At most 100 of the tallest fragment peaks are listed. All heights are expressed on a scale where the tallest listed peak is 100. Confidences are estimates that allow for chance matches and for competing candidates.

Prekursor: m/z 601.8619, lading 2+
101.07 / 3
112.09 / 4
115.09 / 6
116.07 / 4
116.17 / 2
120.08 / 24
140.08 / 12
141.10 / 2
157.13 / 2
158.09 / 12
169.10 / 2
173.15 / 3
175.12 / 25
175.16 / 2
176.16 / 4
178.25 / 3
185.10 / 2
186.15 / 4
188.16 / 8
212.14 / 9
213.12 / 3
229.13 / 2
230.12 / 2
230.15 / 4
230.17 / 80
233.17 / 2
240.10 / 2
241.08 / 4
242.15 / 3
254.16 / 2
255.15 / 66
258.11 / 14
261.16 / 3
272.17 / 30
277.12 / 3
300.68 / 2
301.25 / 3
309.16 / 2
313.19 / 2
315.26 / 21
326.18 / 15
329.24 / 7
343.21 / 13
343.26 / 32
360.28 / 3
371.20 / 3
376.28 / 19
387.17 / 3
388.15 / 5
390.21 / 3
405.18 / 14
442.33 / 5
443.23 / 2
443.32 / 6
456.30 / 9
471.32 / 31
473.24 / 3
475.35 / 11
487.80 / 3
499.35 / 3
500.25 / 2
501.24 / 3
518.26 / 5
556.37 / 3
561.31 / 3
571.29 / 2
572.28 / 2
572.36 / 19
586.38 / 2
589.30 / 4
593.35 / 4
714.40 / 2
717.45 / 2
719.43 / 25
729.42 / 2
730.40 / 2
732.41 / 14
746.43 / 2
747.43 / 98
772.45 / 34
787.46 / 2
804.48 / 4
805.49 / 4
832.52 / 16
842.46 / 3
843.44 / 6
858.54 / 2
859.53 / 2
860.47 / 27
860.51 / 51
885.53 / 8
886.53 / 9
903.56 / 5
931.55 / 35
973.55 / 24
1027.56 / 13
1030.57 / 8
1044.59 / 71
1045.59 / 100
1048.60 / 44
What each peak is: immonium Q 101.07; immonium R-NH3 112.09; immonium F 120.08; internal AP-CO 141.10; y1-NH3+ 158.09; internal AP 169.10; y1+ 175.12; internal QE-CO 230.12; cleaved tag 230.17; internal FL-CO 233.17; internal QE-H2O 240.10; y2-H2O+ 254.16; y2-NH3+ 255.15; internal QE 258.11; internal FL 261.16; y2+ 272.17; internal EF 277.12; a1+ 315.26; y3-NH3+ 326.18; y3+ 343.21; b1+ 343.26; internal QEF-H2O 387.17; internal EFL 390.21; internal QEF 405.18; a2+ 443.32; y4+ 456.30; b2+ 471.32; internal QEFL 518.26; a3+ 572.36; precursor-NH3++ 593.35; y6-H2O+ 714.40; a4+ 719.43; b4-H2O+ 729.42; b4-NH3+ 730.40; y6+ 732.41; b4+ 747.43; a5+ 832.52; y7-H2O+ 842.46; y7-NH3+ 843.44; y7+ 860.47; b5+ 860.51; a6+ 903.56; b6+ 931.55
Potential peptides:
1. (+229.16)-LQEFLAPR, very high
Elemental formula: C53[13C]4H92N13[15N]O14; Precursor mass error: +5.9 ppm; Backbone bonds with an ion: 6 of 7; Neutral mass: 1201.709 Da; Residues the ladder does not order: E3-F4

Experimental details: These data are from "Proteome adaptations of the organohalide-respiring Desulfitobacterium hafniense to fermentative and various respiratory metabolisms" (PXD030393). Organism(s): Desulfitobacterium hafniense DCB-2. Experimental condition: strain: DCB-2; material: cells; extract: OFF-Gel peptide fraction; fraction: 07. Proteolysis was carried out with trypsin. Fragmentation by HCD; spectra measured on Orbitrap Fusion Lumos.